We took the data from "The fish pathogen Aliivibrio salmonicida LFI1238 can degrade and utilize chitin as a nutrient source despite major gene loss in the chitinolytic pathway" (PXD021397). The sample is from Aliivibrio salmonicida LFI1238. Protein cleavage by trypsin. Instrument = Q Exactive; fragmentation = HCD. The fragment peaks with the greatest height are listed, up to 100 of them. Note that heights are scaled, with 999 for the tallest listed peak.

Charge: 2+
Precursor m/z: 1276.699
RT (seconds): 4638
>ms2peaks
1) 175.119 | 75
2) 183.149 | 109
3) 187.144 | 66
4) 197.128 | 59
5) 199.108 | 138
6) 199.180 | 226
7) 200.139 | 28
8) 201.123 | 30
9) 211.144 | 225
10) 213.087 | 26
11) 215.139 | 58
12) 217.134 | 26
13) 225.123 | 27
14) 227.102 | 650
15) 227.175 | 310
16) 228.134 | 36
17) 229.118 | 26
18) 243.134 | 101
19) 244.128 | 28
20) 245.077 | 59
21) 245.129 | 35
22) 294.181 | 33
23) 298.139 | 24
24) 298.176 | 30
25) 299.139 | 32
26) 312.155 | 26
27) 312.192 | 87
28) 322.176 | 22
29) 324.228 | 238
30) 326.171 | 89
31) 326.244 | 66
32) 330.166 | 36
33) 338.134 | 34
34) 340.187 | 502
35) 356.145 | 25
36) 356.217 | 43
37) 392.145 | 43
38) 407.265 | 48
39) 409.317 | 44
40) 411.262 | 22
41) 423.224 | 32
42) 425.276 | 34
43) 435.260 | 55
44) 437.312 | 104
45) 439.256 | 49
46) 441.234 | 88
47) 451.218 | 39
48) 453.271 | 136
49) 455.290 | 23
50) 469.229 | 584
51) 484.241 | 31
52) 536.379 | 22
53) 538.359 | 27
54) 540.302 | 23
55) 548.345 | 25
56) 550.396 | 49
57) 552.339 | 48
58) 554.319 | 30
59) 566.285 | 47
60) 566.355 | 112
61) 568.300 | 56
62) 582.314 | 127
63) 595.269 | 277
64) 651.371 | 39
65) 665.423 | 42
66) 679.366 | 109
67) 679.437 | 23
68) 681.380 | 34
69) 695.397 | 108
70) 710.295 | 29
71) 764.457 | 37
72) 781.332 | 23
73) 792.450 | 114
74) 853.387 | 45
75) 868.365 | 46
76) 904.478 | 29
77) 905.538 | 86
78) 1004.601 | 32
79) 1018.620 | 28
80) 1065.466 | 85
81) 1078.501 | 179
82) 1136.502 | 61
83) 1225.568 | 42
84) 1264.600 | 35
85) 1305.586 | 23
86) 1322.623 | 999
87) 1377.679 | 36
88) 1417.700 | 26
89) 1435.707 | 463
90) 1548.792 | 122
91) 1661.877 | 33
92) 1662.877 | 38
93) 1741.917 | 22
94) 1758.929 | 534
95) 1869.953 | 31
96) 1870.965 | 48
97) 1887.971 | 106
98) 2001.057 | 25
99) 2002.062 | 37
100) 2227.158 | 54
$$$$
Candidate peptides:
- LIVPEIEPLILPFPISADMSAMR (almost certain, 99%)
Mods: none
Chemical formula: C118H194N26O32S2
Bond coverage: 16 of 22
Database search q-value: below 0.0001
Protein match: Phenylalanine--tRNA ligase beta subunit (pheT, B6EN07)
Residues: 523-545
Taxon: Aliivibrio salmonicida
Measured neutral mass: 2551.383 Da
Stretches of unproven order: P4-E5, P14-I15, M19-M22
Interpreted peaks: y1 (175.119), int PL-CO (183.149), int VP (197.128), int PE-CO (199.108), a2 (199.180), int IS (201.123), int PL (211.144), int EI-CO (215.139), int PF-CO (217.134), int EI-H2O (225.123), int PE (227.102), b2 (227.175), int EI (243.134), int PF (245.129), int PIS (298.176), int PEI-H2O (322.176), int PLI (324.228), int VPE (326.171), b3 (326.244), int PEI (340.187), int PLIL (437.312), int IVPE (439.256), int IEPL (453.271), int PEIE (469.229), int PISAD (484.241), b5 (552.339), int PEIEP (566.285), y5 (595.269), b6 (665.423), int PEIEPL (679.366), y6 (710.295), y7 (781.332), y8 (868.365), b9 (1004.601), y10 (1078.501), y11 (1225.568), y12-NH3 (1305.586), y12 (1322.623), y13-H2O (1417.700), y13 (1435.707), y14 (1548.792), y15 (1661.877), y15+i (1662.877), y16 (1758.929), y17-H2O (1869.953), y17-H2O+i (1870.965), y17 (1887.971), y18 (2001.057), y18+i (2002.062), y20 (2227.158)